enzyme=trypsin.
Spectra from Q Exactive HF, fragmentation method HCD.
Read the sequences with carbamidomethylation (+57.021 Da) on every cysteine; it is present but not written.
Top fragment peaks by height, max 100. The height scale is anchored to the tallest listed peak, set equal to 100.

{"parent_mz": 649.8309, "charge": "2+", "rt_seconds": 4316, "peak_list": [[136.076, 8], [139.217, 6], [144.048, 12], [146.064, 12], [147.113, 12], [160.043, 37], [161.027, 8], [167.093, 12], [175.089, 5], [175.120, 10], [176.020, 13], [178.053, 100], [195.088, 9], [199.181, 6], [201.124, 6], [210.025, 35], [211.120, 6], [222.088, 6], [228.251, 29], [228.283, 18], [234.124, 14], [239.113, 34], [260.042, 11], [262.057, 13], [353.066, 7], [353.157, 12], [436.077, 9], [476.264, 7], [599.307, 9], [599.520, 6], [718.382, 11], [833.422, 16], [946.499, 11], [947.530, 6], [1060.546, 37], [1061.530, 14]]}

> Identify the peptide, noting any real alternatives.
{"THNIDLEGMLR": "confident, 99%"}

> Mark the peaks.
y1 175.120
a2 211.120
b2 239.113
b3 353.157
y4 476.264
y10²⁺ 599.307
y6 718.382
y7 833.422
y8 946.499
y9 1060.546